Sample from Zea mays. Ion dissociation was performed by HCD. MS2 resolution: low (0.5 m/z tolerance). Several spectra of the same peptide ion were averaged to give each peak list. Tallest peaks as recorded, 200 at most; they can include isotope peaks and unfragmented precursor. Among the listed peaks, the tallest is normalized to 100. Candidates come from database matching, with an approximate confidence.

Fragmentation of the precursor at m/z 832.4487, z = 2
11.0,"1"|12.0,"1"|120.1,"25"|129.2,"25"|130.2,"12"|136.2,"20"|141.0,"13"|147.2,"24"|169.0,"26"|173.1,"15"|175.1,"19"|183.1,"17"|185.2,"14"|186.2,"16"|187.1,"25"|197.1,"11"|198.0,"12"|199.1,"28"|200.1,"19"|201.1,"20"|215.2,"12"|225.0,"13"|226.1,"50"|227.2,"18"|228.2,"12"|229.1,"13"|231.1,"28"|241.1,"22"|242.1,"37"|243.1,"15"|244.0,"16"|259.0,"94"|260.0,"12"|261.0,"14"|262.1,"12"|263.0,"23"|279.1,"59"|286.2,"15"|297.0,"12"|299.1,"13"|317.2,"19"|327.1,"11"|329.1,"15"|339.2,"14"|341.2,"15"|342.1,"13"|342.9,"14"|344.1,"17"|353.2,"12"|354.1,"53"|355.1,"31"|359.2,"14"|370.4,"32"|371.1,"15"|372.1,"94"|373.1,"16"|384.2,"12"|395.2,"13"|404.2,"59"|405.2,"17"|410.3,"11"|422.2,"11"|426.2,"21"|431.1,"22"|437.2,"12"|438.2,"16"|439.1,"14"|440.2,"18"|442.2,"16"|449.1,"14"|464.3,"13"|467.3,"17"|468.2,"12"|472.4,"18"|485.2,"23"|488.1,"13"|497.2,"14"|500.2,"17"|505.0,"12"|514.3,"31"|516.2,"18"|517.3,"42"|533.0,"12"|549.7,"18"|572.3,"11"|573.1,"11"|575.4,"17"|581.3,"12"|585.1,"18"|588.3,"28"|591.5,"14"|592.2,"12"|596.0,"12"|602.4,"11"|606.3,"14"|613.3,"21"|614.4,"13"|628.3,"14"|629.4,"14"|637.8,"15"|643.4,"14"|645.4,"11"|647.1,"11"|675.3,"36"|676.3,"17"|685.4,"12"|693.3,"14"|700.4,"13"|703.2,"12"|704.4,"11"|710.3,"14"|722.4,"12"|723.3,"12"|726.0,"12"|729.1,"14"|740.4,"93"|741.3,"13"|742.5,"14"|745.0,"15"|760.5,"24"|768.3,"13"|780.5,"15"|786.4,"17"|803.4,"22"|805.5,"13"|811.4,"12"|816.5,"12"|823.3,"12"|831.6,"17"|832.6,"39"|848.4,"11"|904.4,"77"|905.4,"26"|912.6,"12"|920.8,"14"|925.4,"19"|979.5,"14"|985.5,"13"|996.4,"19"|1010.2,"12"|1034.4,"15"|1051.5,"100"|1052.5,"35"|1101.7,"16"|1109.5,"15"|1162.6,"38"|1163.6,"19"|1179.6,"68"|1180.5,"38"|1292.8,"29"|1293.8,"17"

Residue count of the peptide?
15 residues long.

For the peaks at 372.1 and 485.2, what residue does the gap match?
The separation is 113.1, consistent with leucine or isoleucine (L/I) at residue mass 113.1.

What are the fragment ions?
- 120.1: F immonium
- 147.2: y1
- 241.1: b2-H2O
- 242.1: y2-H2O
- 259.0: b2
- 299.1: y3-H2O
- 317.2: y3
- 344.1: a3
- 354.1: b3-H2O
- 372.1: b3
- 373.1: b3 isotope
- 404.2: y4
- 405.2: y4 isotope
- 467.3: b4-H2O
- 485.2: b4
- 500.2: y5-NH3
- 517.3: y5
- 588.3: y6
- 613.3: b5
- 675.3: y7
- 676.3: y7 isotope
- 786.4: y8-NH3
- 803.4: y8
- 823.3: parent-H2O^2+
- 904.4: y9
- 905.4: y9 isotope
- 1051.5: y10
- 1052.5: y10 isotope
- 1162.6: y11-NH3
- 1163.6: y11-NH3 isotope
- 1179.6: y11
- 1180.5: y11 isotope
- 1292.8: y12
- 1293.8: y12 isotope

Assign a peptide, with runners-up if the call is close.
EELLQFTQSAISGLK
Probability correct: 99%

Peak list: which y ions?
y1, y3, y4, y5, y6, y7, y8, y9, y10, y11 and y12.

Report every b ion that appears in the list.
b2, b3, b4 and b5.

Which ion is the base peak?
It is y10 at m/z 1051.5: the last 10 residues (FTQSAISGLK), charge 1+.